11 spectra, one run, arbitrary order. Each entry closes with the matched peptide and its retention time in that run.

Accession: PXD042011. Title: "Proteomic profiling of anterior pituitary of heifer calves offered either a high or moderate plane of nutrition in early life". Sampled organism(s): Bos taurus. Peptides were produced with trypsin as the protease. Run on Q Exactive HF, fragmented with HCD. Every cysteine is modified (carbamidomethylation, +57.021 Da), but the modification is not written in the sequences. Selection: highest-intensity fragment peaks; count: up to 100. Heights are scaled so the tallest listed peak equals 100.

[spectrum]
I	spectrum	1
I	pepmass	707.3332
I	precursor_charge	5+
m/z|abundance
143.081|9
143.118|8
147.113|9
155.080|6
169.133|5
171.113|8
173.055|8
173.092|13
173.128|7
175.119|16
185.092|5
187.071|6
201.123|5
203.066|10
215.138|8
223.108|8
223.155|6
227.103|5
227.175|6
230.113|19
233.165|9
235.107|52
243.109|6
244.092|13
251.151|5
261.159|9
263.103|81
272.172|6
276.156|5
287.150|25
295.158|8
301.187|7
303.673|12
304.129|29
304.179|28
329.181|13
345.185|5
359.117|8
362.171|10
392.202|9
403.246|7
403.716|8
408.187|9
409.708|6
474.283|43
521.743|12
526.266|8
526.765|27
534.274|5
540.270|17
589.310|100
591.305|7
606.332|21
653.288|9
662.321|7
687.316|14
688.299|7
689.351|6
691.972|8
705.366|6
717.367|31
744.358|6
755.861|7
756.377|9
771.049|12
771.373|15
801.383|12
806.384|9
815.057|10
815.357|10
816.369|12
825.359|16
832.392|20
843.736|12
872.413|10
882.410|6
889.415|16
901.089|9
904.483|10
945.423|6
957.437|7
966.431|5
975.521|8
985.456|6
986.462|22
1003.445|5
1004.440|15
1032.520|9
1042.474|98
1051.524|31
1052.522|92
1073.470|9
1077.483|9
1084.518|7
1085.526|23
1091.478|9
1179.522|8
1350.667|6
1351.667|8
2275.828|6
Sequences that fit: {"FRVADQDGDSMATREELTAFLHPEEFPHMR": "almost certain"}
Labelled peaks: b(5)+ = 589.310 | y(8)+ = 1042.474 | b(4)+ = 474.283 | b(6)+ = 717.367 | b(2)+ = 304.179 | b(2)-NH3+ = 287.150 | b(7)+ = 832.392 | y(4)+ = 540.270 | b(8)+ = 889.415 | y(1)+ = 175.119 | b(9)+ = 1004.440 | y(6)+ = 816.369 | y(8)++ = 521.743 | y(19)+++ = 771.049 | y(21)+++ = 843.736 | b(7)-NH3+ = 815.357 | y(23)+++ = 901.089 | y(13)++ = 806.384 | b(10)+ = 1091.478 | b(10)-H2O+ = 1073.470 | b(7)-NH3++ = 408.187 | y(9)+ = 1179.522 | b(5)++ = 295.158 | int DQD = 359.117 | b(3)+ = 403.246 | y(12)++ = 755.861 | y(7)+ = 945.423 | b(18)-NH3++ = 1003.445
Eluted at 74.8 min

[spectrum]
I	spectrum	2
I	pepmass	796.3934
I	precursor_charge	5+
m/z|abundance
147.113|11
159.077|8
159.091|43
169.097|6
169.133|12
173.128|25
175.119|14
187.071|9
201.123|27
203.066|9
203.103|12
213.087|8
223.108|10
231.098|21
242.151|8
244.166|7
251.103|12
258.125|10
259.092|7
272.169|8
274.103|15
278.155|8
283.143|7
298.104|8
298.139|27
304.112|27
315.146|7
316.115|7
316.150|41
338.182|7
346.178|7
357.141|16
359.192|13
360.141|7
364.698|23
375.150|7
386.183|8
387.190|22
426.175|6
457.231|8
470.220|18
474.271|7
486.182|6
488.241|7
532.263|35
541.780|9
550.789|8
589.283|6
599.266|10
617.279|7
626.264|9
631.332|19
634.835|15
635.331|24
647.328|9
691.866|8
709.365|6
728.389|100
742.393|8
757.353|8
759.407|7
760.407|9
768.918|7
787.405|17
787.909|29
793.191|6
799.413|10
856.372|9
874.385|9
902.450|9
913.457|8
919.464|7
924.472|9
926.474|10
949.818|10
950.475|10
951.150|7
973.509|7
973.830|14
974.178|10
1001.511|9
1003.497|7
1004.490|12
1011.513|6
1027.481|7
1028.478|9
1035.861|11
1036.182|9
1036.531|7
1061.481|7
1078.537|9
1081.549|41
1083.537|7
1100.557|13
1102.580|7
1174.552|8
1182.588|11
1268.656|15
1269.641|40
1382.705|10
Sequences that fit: {"LSDATEEGAWAAVAADQRDSTLSLHLSTPANAPVGHYR": "almost certain"}
Labelled peaks: y(6)+ = 728.389 | Imm-W = 159.091 | b(3)+ = 316.150 | y(10)+ = 1081.549 | y(12)+ = 1269.641 | y(4)+ = 532.263 | b(3)-H2O+ = 298.139 | int DST = 304.112 | b(2)+ = 201.123 | a(2)+ = 173.128 | y(12)++ = 635.331 | y(6)++ = 364.698 | b(4)+ = 387.190 | int TE = 231.098 | y(5)+ = 631.332 | b(5)-H2O+ = 470.220 | int SDA = 274.103 | y(1)+ = 175.119 | a(4)+ = 359.192 | int TE-CO = 203.103 | y(11)+ = 1182.588 | b(6)-H2O+ = 599.266 | y(27)+++ = 949.818 | y(13)+ = 1382.705 | y(7)+ = 799.413 | y(4)-NH3++ = 258.125 | b(9)+ = 874.385 | int DA = 187.071 | int SD = 203.066 | y(14)++ = 760.407 | b(9)-H2O+ = 856.372 | int DA-CO = 159.077 | int EEG-H2O = 298.104 | int AAV = 242.151 | int TE-H2O = 213.087 | y(8)++ = 457.231 | y(13)++ = 691.866 | y(8)+ = 913.457 | int GAWA = 386.183 | b(6)+ = 617.279 | y(2)+ = 338.182 | y(28)+++ = 973.509 | int EEG = 316.115 | int TEE = 360.141 | int GAW = 315.146 | b(5)+ = 488.241 | int PAN = 283.143 | int SDAT = 375.150 | int EE = 259.092 | int PA = 169.097 | a(6)+ = 589.283
Eluted at 68.8 min

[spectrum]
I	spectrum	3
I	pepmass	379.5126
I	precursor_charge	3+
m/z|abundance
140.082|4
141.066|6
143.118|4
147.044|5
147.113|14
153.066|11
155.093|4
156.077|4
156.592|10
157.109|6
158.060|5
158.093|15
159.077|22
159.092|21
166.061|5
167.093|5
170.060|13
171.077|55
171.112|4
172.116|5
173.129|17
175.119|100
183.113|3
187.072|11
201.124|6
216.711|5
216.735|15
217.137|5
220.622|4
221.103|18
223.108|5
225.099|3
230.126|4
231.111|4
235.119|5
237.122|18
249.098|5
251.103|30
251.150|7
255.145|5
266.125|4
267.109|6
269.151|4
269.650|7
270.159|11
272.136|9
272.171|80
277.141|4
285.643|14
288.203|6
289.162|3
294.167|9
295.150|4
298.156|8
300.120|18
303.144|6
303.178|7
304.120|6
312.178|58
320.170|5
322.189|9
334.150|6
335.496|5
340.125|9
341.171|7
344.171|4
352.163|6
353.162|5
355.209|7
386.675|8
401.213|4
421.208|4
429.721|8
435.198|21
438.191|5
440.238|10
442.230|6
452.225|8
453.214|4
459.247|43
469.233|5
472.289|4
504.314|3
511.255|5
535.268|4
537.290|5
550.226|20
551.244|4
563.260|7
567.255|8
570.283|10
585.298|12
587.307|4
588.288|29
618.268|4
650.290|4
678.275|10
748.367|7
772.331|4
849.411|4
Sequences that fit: {"DYRDQFHR": "almost certain"}
Labelled peaks: y(1)+ = 175.119 | y(2)+ = 312.178 | y(3)+ = 459.247 | a(2)+ = 251.103 | b(3)+ = 435.198 | b(4)+ = 550.226 | y(1)-NH3+ = 158.093 | y(4)-NH3++ = 285.643 | y(4)-NH3+ = 570.283 | b(5)+ = 678.275 | y(2)++ = 156.592 | y(2)-H2O+ = 294.167 | y(6)++ = 429.721 | int YRDQ = 563.260 | y(7)+++ = 341.171 | y(1)-H2O+ = 157.109 | y(7)++ = 511.255 | y(3)++ = 230.126 | y(6)-NH3++ = 421.208 | y(4)+ = 587.307 | a(5)+ = 650.290 | y(2)-NH3+ = 295.150
Eluted at 15.3 min

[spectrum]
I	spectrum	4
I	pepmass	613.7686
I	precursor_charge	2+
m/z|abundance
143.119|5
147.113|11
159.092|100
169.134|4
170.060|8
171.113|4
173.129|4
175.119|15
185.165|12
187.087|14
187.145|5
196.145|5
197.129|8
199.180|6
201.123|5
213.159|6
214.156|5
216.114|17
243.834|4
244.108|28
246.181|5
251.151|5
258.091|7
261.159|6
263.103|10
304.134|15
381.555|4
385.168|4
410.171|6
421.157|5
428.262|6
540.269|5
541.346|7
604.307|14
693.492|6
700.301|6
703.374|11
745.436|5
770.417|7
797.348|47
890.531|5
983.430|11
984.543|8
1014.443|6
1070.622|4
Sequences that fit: {"GWWPCYTEK": "almost certain"}
Labelled peaks: Imm-W = 159.092 | y(6)+ = 797.348 | b(2)+ = 244.108 | a(2)+ = 216.114 | y(7)+ = 983.430 | y(1)+ = 147.113 | int PC = 258.091 | y(5)+ = 700.301 | int PCY = 421.157 | y(4)+ = 540.269
Eluted at 56.4 min

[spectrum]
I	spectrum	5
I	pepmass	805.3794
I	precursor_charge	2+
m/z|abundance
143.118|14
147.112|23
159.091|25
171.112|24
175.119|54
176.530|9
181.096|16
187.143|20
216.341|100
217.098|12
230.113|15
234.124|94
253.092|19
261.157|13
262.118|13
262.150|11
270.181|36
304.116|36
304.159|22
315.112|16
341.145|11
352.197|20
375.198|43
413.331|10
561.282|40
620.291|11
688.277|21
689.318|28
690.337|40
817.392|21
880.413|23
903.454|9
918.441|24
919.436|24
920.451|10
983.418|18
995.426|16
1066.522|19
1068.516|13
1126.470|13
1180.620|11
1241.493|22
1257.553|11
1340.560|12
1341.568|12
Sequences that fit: {"GLVVDMDGFDEERK": "almost certain"}
Labelled peaks: b(3)+ = 270.181 | b(2)+ = 171.112 | y(1)+ = 147.112 | y(7)+ = 880.413 | y(10)+ = 1241.493 | y(8)+ = 995.426 | a(2)+ = 143.118 | y(9)+ = 1126.470 | y(11)+ isotope = 1341.568 | y(11)+ = 1340.560
Eluted at 53.7 min

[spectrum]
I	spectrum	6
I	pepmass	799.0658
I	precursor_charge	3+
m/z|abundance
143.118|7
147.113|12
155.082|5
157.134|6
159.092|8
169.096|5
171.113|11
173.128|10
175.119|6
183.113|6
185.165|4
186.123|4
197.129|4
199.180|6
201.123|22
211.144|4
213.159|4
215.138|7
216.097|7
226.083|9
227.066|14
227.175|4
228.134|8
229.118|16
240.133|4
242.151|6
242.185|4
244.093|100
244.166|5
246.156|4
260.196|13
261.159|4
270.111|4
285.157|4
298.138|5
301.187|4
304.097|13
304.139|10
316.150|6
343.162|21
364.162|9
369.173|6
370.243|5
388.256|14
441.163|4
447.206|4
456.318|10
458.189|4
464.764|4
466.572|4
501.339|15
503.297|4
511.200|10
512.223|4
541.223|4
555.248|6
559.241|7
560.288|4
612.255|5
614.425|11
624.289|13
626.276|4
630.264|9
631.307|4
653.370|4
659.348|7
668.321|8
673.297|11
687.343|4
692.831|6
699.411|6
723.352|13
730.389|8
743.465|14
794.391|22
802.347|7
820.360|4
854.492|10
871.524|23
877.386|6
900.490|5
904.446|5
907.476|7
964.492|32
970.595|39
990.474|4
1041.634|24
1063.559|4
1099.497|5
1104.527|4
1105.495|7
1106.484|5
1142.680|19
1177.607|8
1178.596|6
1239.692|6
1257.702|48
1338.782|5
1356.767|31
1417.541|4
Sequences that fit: {"VEPGSTCAVFGLGGVGLAVIM(ox)GCK": "almost certain"}
Labelled peaks: y(9)+ = 964.492 | a(2)+ = 201.123 | y(7)+ = 794.391 | b(2)+ = 229.118 | y(5)+ = 624.289 | y(6)+ = 723.352 | y(1)+ = 147.113 | y(4)+ = 511.200 | y(3)+ = 364.162 | y(7)-CH4SO+ = 730.389 | y(12)+ = 1177.607 | y(8)+ = 907.476 | b(8)+ = 802.347 | b(11)+ = 1105.495 | y(18)-NH3++ = 904.446 | y(5)-CH4SO+ = 560.288 | y(10)+ = 1063.559 | y(4)-CH4SO+ = 447.206
Eluted at 96.4 min

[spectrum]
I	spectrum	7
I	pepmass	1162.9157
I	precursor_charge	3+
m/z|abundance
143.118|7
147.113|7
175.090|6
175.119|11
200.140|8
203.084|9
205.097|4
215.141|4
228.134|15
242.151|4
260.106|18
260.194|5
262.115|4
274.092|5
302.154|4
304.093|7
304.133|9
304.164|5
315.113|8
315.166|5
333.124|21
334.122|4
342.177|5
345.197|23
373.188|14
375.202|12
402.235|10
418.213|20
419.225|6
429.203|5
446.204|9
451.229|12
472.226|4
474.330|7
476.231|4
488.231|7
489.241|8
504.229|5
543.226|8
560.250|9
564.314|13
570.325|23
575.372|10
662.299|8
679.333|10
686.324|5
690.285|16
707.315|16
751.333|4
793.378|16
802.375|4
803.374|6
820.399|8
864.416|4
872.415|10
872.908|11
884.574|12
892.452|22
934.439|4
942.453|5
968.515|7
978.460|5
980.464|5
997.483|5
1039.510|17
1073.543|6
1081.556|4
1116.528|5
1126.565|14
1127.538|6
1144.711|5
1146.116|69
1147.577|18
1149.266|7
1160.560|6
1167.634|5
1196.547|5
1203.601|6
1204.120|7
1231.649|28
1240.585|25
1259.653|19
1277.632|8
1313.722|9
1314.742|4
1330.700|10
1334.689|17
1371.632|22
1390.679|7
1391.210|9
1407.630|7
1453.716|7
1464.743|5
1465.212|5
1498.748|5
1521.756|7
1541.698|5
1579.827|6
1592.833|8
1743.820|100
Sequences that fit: {"MSNINFLNFDPPIEEFHQHYEPLVTTLIK": "almost certain"}
Labelled peaks: b(15)-H2O+ = 1743.820 | y(19)++ = 1146.116 | b(3)+ = 333.124 | a(4)+ = 418.213 | b(6)-NH3+ = 690.285 | b(6)+ = 707.315 | y(8)+ = 884.574 | int INF = 375.202 | y(5)+ = 575.372 | b(4)+ = 446.204 | y(11)+ = 1313.722 | b(5)+ = 560.250 | int NINF = 489.241 | b(7)+ = 820.399 | b(5)-NH3+ = 543.226 | b(3)-H2O+ = 315.113 | y(1)+ = 147.113 | y(4)+ = 474.330 | b(7)-NH3+ = 803.374 | y(20)++ = 1203.601 | b(10)+ = 1196.547 | int NIN = 342.177 | y(2)+ = 260.194 | int SNI = 315.166 | b(8)+ = 934.439
Eluted at 98.4 min

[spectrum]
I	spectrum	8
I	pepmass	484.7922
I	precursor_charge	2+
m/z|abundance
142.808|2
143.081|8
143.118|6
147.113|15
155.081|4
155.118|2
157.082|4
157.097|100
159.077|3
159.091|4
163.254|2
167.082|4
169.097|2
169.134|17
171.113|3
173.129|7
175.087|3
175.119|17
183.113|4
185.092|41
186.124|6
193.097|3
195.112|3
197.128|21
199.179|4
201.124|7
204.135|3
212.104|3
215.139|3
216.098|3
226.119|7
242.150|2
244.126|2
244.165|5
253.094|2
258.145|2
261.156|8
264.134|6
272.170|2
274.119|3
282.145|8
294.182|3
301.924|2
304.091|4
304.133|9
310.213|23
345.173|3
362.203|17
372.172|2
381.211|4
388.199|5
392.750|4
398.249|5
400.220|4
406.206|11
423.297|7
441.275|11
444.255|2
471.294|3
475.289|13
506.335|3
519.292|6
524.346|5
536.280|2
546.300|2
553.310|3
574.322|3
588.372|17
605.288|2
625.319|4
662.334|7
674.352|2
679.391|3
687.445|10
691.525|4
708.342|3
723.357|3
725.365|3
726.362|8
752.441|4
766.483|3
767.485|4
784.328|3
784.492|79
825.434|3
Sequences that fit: {"SPPVIITNK": "almost certain"}
Labelled peaks: a(2)+ = 157.097 | y(7)+ = 784.492 | b(2)+ = 185.092 | int PVI = 310.213 | int PV = 197.128 | int PV-CO = 169.134 | y(3)+ = 362.203 | y(5)+ = 588.372 | y(1)+ = 147.113 | y(4)+ = 475.289 | y(8)++ = 441.275 | y(6)+ = 687.445 | b(3)+ = 282.145 | y(2)+ = 261.156 | int PVII = 423.297 | b(3)-H2O+ = 264.134 | int PVIIT = 524.346 | y(7)++ = 392.750 | b(4)+ = 381.211 | b(2)-H2O+ = 167.082 | y(7)-H2O+ = 766.483 | int IT = 215.139 | int PP = 195.112 | int TN = 216.098 | int PPV = 294.182 | y(3)-NH3+ = 345.173 | y(2)-NH3+ = 244.126
Eluted at 26.3 min

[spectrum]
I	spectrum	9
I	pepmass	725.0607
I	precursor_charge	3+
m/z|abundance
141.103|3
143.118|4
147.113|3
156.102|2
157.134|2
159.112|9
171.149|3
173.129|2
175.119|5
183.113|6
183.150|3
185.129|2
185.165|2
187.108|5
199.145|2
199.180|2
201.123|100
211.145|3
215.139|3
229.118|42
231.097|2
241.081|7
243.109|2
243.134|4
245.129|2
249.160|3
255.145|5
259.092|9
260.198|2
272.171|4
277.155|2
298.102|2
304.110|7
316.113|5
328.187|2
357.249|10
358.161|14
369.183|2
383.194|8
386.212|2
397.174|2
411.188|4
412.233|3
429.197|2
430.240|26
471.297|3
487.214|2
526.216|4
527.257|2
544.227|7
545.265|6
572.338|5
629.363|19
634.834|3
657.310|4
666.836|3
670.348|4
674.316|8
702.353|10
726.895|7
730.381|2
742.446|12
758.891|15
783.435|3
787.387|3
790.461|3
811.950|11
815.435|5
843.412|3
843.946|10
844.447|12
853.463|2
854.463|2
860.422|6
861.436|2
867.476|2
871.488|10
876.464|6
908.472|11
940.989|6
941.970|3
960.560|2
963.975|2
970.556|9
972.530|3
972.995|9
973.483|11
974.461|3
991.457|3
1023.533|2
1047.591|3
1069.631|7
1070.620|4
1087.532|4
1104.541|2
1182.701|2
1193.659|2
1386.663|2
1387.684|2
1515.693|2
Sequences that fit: {"SVFNGLNQMIVVELGTNPLK": "almost certain"}
Labelled peaks: y(6)+ = 629.363 | y(7)+ = 742.446 | y(8)+ = 871.488 | y(3)+ = 357.249 | a(2)+ = 159.112 | y(9)+ = 970.556 | y(10)+ = 1069.631 | b(8)+ = 860.422 | y(5)+ = 572.338 | b(2)+ = 187.108 | b(10)-NH3+ = 1087.532 | b(9)+ = 991.457 | y(1)+ = 147.113 | y(4)+ = 471.297 | b(8)-NH3+ = 843.412 | y(8)-NH3+ = 854.463 | y(8)-H2O+ = 853.463 | y(11)+ = 1182.701 | y(2)+ = 260.198 | b(10)+ = 1104.541
Likely interfering peptide: DLEEGILALM(ox)RELEDGTPR, 3+, precursor 725.03. Ions: y(1)+ = 175.119 | b(2)+ = 229.118 | y(2)+ = 272.171 | b(3)+ = 358.161 | y(4)+ = 430.240 | b(5)+ = 544.227 | y(5)+ = 545.265 | b(6)+ = 657.310
Eluted at 99.1 min

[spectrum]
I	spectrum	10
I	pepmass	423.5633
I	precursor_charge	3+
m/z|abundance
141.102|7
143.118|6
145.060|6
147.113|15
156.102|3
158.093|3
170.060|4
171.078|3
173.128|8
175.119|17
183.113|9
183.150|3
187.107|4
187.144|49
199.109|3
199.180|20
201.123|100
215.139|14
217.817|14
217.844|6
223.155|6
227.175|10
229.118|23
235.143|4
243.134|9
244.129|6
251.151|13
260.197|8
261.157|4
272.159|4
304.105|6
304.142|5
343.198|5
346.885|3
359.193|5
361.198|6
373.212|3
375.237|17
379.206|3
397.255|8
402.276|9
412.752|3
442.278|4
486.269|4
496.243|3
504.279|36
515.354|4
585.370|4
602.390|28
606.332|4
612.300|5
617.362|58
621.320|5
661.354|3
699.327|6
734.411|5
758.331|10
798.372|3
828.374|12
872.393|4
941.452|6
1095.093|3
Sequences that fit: {"TLILESHNWR": "almost certain"}
Labelled peaks: a(2)+ = 187.144 | y(1)+ = 175.119 | b(2)+ = 215.139 | y(6)+ = 828.374 | y(7)+ = 941.452 | y(2)+ = 361.198 | y(5)+ = 699.327 | y(4)+ = 612.300 | y(1)-NH3+ = 158.093
Eluted at 39.9 min

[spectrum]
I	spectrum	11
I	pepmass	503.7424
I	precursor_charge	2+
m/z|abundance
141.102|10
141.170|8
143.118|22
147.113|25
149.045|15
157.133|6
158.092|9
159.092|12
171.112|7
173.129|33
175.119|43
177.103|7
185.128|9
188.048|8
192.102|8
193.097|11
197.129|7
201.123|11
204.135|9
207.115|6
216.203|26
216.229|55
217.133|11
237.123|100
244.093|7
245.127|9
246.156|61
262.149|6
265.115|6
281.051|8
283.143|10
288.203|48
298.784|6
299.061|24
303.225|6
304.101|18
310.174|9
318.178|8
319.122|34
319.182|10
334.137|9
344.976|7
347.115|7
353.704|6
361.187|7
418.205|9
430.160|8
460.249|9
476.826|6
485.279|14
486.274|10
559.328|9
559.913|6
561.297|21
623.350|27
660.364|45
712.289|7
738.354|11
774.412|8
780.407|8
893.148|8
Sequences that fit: {"CWTVVDAR": "almost certain"}
Labelled peaks: y(2)+ = 246.156 | y(6)+ = 660.364 | y(1)+ = 175.119 | a(2)+ = 319.122 | Imm-W = 159.092 | int WTVV = 486.274 | y(5)+ = 559.328 | y(1)-NH3+ = 158.092 | y(4)+ = 460.249 | b(3)-H2O+ = 430.160 | b(2)+ = 347.115 | y(3)+ = 361.187
Eluted at 35.4 min